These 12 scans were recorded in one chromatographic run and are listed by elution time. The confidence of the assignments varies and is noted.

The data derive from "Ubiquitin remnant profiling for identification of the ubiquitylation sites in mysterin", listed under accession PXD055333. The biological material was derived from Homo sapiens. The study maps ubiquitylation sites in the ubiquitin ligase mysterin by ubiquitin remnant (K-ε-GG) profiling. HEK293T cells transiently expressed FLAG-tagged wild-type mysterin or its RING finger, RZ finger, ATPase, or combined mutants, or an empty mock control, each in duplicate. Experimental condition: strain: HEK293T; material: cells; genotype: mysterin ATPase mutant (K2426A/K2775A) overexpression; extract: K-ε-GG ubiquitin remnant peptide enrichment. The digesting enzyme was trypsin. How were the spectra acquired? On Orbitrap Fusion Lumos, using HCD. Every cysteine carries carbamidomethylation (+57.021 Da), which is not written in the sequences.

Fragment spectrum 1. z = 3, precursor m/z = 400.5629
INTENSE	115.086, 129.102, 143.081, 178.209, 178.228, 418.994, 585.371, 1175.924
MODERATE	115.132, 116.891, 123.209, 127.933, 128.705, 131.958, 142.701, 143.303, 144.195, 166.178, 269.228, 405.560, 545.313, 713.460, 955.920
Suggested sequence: AASGEAKPK(gg)VK
Probability correct: 85%
Also possible: another sequence or form (15%)
Modifications: a diglycine remnant of ubiquitin on K9
Formula: C51H90N16O17
Precursor mass error: -0.1 ppm
Bond coverage: 3 of 10
Fragment matches:
a2: 115.086
y1-H2O: 129.102
b2: 143.081
y4: 585.371
y5: 713.460

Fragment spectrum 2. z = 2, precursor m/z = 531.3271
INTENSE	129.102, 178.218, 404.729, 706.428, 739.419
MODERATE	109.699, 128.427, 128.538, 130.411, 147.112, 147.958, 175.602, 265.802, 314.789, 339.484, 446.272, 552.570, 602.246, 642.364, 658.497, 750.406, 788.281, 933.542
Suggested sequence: KVQFLGK(gg)K
Probability correct: 85%
Also possible: another sequence or form (15%)
Modifications: a diglycine remnant of ubiquitin on K7
Formula: C49H84N14O12
Precursor mass error: +0.3 ppm
Bond coverage: 4 of 7
Fragment matches:
y1-H2O: 129.102
y1: 147.112
y3: 446.272
y5: 706.428
y7: 933.542

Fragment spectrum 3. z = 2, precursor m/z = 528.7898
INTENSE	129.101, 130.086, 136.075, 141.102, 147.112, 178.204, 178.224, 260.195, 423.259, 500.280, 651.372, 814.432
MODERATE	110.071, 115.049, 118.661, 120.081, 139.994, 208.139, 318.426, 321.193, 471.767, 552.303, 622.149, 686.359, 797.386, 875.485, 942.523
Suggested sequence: K(gg)YVEYLK
Probability correct: 98%
Also possible: nothing close
Modifications: a diglycine remnant of ubiquitin on K1
Formula: C50H77N11O14
Precursor mass error: -0.1 ppm
Bond coverage: 6 of 6
Fragment matches:
y1-H2O: 129.101
y1-NH3: 130.086
imm(Y): 136.075
y1: 147.112
y2: 260.195
y3: 423.259
y4: 552.303
y5: 651.372
b5: 797.386
y6: 814.432

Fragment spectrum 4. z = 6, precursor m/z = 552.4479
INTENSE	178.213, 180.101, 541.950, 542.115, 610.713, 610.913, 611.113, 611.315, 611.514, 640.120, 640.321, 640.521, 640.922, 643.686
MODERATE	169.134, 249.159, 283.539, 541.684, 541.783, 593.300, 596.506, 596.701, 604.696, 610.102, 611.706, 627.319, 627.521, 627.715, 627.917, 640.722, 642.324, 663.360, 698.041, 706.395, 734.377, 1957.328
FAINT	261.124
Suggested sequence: no reliable match

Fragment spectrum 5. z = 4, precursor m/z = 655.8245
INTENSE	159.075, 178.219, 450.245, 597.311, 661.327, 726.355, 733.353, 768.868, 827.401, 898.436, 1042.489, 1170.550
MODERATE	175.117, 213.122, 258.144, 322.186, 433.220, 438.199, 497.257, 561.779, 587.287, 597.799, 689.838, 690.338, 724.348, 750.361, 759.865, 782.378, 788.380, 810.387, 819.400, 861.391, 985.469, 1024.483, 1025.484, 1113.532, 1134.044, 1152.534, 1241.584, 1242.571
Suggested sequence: unknown

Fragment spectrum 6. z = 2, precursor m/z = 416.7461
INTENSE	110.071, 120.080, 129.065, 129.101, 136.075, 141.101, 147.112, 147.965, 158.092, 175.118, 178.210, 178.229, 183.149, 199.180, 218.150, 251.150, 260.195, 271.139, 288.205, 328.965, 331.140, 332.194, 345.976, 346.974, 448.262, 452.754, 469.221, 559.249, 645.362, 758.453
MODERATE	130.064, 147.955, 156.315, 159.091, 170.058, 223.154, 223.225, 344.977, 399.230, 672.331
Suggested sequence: no confident match

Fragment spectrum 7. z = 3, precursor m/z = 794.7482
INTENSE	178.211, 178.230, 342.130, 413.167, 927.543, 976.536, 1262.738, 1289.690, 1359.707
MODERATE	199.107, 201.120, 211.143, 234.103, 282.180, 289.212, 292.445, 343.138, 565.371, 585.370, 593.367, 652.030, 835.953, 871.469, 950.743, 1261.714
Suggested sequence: EGEPVEFTFK(gg)KSSKGLESIR
Probability correct: 30%
Also possible: EGEPVEFTFKK(gg)SSKGLESIR (20%); another sequence or form (50%)
Fragment matches for the first candidate:
b4: 413.167
y14++: 871.469
y9: 976.536

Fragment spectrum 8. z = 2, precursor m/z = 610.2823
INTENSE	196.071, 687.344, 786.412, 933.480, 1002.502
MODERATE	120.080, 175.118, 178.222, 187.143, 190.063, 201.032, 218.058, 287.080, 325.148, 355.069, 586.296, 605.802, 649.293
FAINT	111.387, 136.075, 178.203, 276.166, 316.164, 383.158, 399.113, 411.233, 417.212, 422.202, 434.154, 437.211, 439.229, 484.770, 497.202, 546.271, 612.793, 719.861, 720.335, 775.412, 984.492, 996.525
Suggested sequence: unknown

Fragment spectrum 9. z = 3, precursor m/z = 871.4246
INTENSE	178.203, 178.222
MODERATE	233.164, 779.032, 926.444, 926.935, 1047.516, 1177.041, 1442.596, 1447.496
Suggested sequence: FIEEK(gg)SSFEYGQVNHALAAAMR
Probability correct: 60%
Also possible: another sequence or form (40%)
Fragment matches:
a2: 233.164
y17++: 926.444
b17++: 1047.516

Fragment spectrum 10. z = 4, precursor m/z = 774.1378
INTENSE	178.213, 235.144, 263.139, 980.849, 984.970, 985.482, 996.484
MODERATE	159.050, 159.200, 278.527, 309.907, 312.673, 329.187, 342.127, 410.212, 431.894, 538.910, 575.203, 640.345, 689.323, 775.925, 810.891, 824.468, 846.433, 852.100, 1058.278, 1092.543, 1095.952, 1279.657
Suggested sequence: VYFMK(gg)QTIGNSCGTIGLIHAVANNQDK
Probability correct: 90%
Also possible: nothing close
Modifications: a diglycine remnant of ubiquitin on K5
Formula: C133H213N39O42S2
Precursor mass error: +1.6 ppm
Bond coverage: 7 of 26
Fragment matches:
a2: 235.144
b2: 263.139
b3: 410.212
y12++: 640.345
y6: 689.323
y15++: 775.925
y19++: 984.970
y9: 996.484
y10-NH3: 1092.543
y12: 1279.657

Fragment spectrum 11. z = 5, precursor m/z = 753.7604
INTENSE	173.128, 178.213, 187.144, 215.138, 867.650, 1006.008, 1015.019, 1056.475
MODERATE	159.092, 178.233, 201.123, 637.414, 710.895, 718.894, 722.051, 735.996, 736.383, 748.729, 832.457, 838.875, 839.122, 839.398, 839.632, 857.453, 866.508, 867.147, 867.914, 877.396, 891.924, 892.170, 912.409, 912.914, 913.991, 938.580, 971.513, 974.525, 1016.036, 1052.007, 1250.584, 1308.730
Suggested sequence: unidentified

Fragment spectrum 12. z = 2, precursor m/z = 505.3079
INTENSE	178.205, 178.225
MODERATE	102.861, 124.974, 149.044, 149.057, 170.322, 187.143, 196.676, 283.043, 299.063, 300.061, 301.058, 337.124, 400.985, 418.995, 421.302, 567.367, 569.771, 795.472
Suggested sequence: no peptide assigned